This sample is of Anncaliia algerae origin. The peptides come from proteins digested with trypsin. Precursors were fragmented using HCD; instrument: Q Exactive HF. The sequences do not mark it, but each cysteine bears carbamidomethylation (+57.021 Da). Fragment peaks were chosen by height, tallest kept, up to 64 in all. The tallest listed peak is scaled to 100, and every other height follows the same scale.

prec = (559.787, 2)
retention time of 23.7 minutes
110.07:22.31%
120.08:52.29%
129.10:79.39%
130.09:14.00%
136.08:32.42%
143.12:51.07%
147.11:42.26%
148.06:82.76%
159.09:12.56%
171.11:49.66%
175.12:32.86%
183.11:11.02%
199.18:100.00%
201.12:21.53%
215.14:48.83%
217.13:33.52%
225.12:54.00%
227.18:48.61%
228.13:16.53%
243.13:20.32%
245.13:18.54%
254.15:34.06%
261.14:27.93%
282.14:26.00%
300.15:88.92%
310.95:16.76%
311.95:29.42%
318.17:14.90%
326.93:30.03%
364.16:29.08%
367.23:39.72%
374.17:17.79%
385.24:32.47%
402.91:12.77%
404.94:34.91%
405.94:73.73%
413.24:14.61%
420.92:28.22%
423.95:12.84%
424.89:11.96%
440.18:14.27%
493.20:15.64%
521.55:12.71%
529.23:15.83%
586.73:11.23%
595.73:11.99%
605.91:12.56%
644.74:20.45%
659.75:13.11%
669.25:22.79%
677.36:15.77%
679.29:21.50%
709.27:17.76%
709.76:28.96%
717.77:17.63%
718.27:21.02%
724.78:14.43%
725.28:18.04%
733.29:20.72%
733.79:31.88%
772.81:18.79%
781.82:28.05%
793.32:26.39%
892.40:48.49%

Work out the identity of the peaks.
- y_1, 147.11
- y_3, 364.16
- y_4, 493.20
- y_5, 679.29
- y_6, 793.32
- y_7, 892.40
- b_2, 227.18
- y_1-H2O, 129.10
- y_1-NH3, 130.09
- a_2, 199.18
- imm W, 159.09

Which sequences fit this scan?
IIVNWECGK
Probability correct: 99%

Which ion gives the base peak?
The ion a_2 gives the peak at m/z 199.18; it corresponds to the first 2 residues (II), charge 1+, minus CO.